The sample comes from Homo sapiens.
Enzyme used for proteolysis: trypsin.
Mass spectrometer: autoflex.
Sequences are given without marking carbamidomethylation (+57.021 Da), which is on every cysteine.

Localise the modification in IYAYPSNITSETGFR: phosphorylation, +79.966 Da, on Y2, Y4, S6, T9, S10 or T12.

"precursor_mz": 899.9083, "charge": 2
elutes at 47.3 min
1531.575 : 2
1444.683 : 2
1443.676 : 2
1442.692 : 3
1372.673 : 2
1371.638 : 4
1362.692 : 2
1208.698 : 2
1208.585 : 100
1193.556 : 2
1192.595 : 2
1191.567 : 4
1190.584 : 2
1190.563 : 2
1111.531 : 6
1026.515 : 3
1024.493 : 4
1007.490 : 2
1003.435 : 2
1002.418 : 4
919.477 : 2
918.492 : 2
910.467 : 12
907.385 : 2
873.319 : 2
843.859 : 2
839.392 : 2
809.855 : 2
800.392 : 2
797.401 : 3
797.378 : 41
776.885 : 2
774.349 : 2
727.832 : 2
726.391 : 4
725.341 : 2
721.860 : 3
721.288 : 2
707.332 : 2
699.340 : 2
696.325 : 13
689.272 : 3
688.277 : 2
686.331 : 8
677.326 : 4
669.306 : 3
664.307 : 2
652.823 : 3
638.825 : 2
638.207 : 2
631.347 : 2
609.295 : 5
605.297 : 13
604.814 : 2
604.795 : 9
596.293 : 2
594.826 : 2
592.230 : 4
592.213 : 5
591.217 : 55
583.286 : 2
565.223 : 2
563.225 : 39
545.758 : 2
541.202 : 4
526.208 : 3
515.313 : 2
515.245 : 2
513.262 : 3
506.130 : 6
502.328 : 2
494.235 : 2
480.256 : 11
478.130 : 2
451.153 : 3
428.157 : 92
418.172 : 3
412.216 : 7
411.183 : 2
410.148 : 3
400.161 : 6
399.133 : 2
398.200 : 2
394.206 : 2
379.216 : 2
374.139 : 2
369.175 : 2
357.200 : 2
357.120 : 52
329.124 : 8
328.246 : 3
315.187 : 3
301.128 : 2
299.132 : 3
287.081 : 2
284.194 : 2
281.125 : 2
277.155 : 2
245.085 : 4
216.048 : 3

The site turns out to be Y2: IY(ph)AYPSNITSETGFR. With the modification on Y2 there is a fit to b2 at 357.120, b3 at 428.157 and y12++ at 686.331; with it on Y4 there is not. b3 at 428.157, b4 at 591.217 and y11 at 1208.585 can be matched with the modification on Y2, but not with it on S6. With the modification on Y2 there is a fit to b3 at 428.157, b4 at 591.217 and y11 at 1208.585; with it on T9 there is not.

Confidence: 99%
Explained peaks: 1208.585 -> y11 | 428.157 -> b3 | 591.217 -> b4 | 357.120 -> b2 | 797.378 -> y7 | 563.225 -> a4 | 696.325 -> y6 | 605.297 -> y11++ isotope | 910.467 -> y8 | 480.256 -> y4 | 604.795 -> y11++ | 686.331 -> y12++ | 329.124 -> a2 | 412.216 -> internal PSNI | 1111.531 -> y10 | 400.161 -> a3 | 609.295 -> y5 | 677.326 -> y12-H2O++ | 1371.638 -> y12 | 1024.493 -> y9 | 1191.567 -> y11-NH3 | 1002.418 -> b8 | 299.132 -> internal PSN | 410.148 -> b3-H2O | 513.262 -> internal PSNIT | 1442.692 -> y13 | 721.860 -> y13++ | 1190.584 -> y11-H2O | 281.125 -> internal PSN-H2O | 688.277 -> b5 | 1007.490 -> y9-NH3 | 596.293 -> y11-NH3++ | 379.216 -> y3